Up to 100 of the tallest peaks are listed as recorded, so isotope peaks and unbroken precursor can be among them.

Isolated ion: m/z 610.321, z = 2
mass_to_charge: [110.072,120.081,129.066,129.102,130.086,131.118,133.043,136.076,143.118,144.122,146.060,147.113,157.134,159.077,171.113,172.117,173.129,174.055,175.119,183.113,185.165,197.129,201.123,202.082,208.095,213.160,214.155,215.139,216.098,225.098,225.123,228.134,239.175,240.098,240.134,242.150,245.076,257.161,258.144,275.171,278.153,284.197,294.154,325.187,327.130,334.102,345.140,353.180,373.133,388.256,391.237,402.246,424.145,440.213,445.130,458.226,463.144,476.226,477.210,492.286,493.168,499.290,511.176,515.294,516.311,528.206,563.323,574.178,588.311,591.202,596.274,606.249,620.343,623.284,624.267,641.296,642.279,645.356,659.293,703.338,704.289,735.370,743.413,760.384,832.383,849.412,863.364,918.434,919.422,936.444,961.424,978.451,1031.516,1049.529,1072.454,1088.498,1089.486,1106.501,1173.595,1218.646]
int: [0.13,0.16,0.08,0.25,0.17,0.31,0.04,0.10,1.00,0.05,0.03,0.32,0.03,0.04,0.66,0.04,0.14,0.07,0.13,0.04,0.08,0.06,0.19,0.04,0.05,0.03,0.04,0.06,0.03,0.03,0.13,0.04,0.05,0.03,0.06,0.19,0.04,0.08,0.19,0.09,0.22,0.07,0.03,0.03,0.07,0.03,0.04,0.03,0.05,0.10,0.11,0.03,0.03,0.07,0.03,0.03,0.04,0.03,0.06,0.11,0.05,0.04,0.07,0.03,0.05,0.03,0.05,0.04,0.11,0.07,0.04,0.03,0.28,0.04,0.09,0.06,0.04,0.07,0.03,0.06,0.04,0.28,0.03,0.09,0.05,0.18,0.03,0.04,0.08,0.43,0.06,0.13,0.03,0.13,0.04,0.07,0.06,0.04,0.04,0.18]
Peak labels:
| m/z | ion |
|---|---|
| 147.113 | y1 +K |
| 278.153 | y2 +M |
| 391.237 | y3 +I |
| 492.286 | y4 +T |
| 563.323 | y5 +A |
| 620.343 | y6 +G |
| 735.370 | y7 +D |
| 849.412 | y8 +N |
| 936.444 | y9 +S |
| 1049.529 | y10 +I |
| 171.113 | b2 +AV |
| 284.197 | b3 +I |
| 129.102 | y1-H2O |
| 130.086 | y1-NH3 |
| 832.383 | y8-NH3 |
| 918.434 | y9-H2O |
| 919.422 | y9-NH3 |
| 1031.516 | y10-H2O |
| 143.118 | a2 |
| 129.066 | internal GA |
| 173.129 | internal IS-CO |
| 183.113 | internal IS-H2O |
| 185.165 | internal VI-CO |
| 197.129 | internal TI-H2O |
| 201.123 | internal IS |
| 202.082 | internal SN |
| 213.160 | internal VI |
| 215.139 | internal TI |
| 345.140 | internal DGAT |
| 144.122 | a2 iso1 |
| 172.117 | b2 iso1 |
Peptide candidates:
1. AVISNDGATIMK, probability 99%
Molecular formula: C51H90N14O18S
Calculated monoisotopic mass: 1218.6278 Da
Matched intensity: 54%
Backbone bonds with an ion: 10 of 11
Order taken from the database: A1-V2

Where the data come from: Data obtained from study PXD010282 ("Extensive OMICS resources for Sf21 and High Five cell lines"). Species listed for the study: Spodoptera frugiperda and Trichoplusia ni. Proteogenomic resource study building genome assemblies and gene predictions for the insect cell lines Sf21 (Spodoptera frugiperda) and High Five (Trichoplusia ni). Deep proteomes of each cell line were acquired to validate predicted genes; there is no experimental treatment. The sample: strain: Sf21; material: cells; extract: tryptic peptides, high pH reversed-phase prefractionated; method: MaxQuant Andromeda peak list, HCD FTMS. Protein cleavage by trypsin. Fragment peaks have been charge-reduced to 1+ wherever their charge could be determined.